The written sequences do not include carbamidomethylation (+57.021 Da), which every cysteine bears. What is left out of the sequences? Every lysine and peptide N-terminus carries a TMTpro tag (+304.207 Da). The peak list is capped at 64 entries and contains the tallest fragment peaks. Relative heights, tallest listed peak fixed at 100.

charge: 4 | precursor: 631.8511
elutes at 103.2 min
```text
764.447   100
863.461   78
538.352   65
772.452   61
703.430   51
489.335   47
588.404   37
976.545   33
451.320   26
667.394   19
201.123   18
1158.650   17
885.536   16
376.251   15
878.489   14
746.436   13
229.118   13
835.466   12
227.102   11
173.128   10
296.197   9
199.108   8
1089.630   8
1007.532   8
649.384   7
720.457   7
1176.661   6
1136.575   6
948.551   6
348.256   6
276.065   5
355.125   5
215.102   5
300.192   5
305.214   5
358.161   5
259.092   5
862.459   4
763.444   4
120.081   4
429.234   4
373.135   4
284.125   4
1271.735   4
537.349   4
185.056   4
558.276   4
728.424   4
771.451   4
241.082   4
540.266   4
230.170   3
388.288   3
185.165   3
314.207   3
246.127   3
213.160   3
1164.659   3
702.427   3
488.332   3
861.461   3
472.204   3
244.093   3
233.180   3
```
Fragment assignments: 451.320: y1 | 538.352: y2 | 667.394: y3 | 764.447: y4 | 878.489: y5 | 1007.532: y6 | 1136.575: y7 | 376.251: b1 | 489.335: b2 | 588.404: b3 | 703.430: b4 | 863.461: b5 | 976.545: b6 | 1089.630: b7 | 1176.661: b8 | 649.384: y3-H2O | 746.436: y4-H2O | 861.461: y5-NH3 | 1158.650: b8-H2O | 1271.735: b9-H2O | 348.256: a1 | 835.466: a5 | 948.551: a6 | 173.128: int(IS-CO) | 185.165: int(IV-CO) | 199.108: int(PE-CO) | 201.123: int(IS) | 213.160: int(IV) | 215.102: int(VD) | 227.102: int(PE) | 229.118: int(VE) | 241.082: int(EE-H2O) | 244.093: int(EN) | 259.092: int(EE) | 276.065: int(DC) | 296.197: int(IIS-H2O) | 300.192: int(SIV) | 314.207: int(IIS) | 355.125: int(EEN-H2O) | 358.161: int(VEE) | 373.135: int(EEN) | 429.234: int(SIVE) | 472.204: int(VEEN) | 305.214: whole tag
Ranked matches:
1) AIVDCIISIVEENPESK (0.99)
Modifications: only the fixed ones
Calculated monoisotopic mass: 2523.3751 Da
Precursor mass error: +0.1 ppm
Bonds covered: 15 of 16
From protein: Coatomer subunit gamma-2 (Copg2, D4ABY2)
Species: Rattus norvegicus
Measured neutral mass: 2523.375 Da
Order not fixed by the main ion series: I9-V10

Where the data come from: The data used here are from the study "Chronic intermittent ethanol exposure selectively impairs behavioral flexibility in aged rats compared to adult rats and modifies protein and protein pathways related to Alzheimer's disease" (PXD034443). Taxon: Rattus norvegicus. The sample: material: hippocampus; time: aged (70 weeks old at start); tmt mix: ethanol gavage and water gavage rats; fraction: 17. Digest: trypsin. The mass spectrometer was Q Exactive HF.